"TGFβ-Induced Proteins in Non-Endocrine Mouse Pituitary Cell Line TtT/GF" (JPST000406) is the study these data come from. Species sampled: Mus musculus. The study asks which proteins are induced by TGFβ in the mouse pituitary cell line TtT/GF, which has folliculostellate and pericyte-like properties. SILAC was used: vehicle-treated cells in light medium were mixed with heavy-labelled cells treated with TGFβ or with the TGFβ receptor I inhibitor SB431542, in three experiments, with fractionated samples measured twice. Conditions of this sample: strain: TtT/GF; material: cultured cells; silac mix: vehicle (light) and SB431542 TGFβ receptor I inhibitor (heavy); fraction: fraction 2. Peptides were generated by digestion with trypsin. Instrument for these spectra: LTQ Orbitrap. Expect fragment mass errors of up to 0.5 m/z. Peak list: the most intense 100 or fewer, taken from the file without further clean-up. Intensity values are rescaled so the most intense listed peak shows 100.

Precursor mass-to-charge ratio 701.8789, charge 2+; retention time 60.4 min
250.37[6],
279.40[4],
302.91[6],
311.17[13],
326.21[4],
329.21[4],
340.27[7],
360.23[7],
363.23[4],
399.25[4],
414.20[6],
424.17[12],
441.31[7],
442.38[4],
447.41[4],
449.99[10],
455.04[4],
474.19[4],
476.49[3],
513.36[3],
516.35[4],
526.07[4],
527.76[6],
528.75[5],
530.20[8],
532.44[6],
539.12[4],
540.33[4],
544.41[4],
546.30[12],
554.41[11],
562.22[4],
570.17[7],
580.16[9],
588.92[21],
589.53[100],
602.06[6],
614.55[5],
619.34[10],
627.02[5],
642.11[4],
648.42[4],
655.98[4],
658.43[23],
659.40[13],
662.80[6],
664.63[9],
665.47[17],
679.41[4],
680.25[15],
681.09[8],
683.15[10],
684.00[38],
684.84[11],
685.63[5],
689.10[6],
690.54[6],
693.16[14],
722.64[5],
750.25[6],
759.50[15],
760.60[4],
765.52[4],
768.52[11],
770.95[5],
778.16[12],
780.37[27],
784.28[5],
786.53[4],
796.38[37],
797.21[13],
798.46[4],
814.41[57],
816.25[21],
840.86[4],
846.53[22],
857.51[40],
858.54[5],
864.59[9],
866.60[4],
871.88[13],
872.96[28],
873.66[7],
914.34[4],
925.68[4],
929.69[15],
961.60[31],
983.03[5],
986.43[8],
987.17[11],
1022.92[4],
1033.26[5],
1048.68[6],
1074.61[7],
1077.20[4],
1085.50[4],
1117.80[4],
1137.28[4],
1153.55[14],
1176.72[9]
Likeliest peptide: EAGALDSGIPELPK[+6.0201] [99%]
Chemical formula: C55[13C]6H101N15O22
Cleavages seen: 7 of 13
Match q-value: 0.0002
Protein match: Nestin (Nes, Q6P5H2)
Position in protein: 1403-1416
Taxon: Mus musculus
Precursor neutral mass: 1401.743 Da
Residues the ladder does not order: E1-A4, G8-I9, P10-E11, P13-K14
What each peak is: 589.53 -> y5 | 814.41 -> b9 | 796.38 -> b9-H2O | 961.60 -> y9 | 846.53 -> y8 | 759.50 -> y7 | 693.16 -> parent-H2O^2 | 1153.55 -> b12 | 311.17 -> b4-H2O | 797.21 -> b9-H2O iso1 | 424.17 -> b5-H2O | 1074.61 -> y10 | 414.20 -> a5 | 760.60 -> y7 iso1 | 329.21 -> b4 | 363.23 -> y3